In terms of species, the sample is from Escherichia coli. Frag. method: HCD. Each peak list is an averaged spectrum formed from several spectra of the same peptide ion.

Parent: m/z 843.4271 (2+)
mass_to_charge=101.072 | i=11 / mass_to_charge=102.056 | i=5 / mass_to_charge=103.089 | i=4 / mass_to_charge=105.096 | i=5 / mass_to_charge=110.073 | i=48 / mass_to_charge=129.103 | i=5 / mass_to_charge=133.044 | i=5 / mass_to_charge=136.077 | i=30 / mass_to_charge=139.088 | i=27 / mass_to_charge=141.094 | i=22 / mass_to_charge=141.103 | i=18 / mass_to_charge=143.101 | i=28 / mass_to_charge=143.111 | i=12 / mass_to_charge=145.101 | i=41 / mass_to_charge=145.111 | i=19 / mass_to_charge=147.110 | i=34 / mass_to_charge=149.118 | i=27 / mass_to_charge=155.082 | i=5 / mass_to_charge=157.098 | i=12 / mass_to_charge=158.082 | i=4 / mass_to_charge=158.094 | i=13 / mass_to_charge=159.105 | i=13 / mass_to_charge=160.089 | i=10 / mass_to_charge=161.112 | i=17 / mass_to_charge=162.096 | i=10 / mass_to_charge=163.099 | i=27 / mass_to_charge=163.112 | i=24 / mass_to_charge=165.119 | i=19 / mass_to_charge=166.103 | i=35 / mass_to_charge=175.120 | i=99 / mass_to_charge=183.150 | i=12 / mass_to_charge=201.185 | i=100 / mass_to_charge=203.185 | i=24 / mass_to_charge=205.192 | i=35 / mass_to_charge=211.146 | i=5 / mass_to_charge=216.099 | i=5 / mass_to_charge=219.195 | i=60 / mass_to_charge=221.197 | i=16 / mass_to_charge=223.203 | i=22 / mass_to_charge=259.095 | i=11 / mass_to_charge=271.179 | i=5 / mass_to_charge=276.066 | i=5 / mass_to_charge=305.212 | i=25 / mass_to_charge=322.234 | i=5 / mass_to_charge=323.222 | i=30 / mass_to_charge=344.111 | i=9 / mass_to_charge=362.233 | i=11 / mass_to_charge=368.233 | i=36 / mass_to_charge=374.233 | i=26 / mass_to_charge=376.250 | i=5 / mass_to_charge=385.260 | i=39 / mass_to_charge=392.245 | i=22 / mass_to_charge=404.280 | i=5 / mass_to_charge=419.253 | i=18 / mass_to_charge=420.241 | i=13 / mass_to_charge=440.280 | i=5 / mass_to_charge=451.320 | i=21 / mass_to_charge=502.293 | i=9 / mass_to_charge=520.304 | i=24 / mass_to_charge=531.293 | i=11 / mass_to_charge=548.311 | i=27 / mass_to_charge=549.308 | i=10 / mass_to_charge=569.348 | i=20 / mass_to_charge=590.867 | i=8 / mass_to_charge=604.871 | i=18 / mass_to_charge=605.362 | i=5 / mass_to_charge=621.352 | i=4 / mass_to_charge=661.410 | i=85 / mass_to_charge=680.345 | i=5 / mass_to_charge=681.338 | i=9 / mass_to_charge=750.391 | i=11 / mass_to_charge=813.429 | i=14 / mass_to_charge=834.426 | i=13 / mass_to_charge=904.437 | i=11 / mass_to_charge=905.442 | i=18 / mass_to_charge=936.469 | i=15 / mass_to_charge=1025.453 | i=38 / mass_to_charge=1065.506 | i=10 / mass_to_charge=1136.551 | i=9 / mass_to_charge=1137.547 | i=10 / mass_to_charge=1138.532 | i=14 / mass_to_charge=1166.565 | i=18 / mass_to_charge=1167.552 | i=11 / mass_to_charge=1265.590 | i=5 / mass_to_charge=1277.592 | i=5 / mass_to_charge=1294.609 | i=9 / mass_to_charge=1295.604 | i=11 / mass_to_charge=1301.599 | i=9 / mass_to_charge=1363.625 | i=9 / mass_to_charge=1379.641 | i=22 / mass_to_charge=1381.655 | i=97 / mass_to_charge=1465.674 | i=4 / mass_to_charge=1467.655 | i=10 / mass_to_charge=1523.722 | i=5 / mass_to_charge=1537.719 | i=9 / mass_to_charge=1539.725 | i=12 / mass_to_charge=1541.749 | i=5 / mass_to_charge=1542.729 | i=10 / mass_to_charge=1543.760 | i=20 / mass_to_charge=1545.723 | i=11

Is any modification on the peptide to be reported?
Yes. Modification(s): an iTRAQ 8-plex tag on the N-terminus and carbamidomethylation on C5.

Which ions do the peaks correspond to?
175.120 y1 +R; 385.260 y3 +PL; 548.311 y4 +Y; 661.410 y5 +I; 936.469 y7 +C(+57.02)D; 1065.506 y8 +E; 1166.565 y9 +T; 1294.609 y10 +Q; 392.245 b1 +(+304.21)-S; 520.304 b2 +Q; 621.352 b3 +T; 750.391 b4 +E; 1025.453 b6 +C(+57.02)D; 1138.532 b7 +I; 1301.599 b8 +Y; 158.094 y1-NH3; 271.179 y2-NH3; 368.233 y3-NH3; 531.293 y4-NH3; 1277.592 y10-NH3; 502.293 b2-H2O; 1381.655 b9-NH3; 834.426 prec-H2O^2+; 101.072 immonium Q; 102.056 immonium E; 133.044 immonium C(cam); 136.077 immonium Y; 305.212 cleaved tag; 549.308 y4 M+1; 1167.552 y9 M+1; 1295.604 y10 M+1

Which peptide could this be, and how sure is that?
* (+304.21)-SQTEC(+57.02)DIYPLR (near certain, 99%)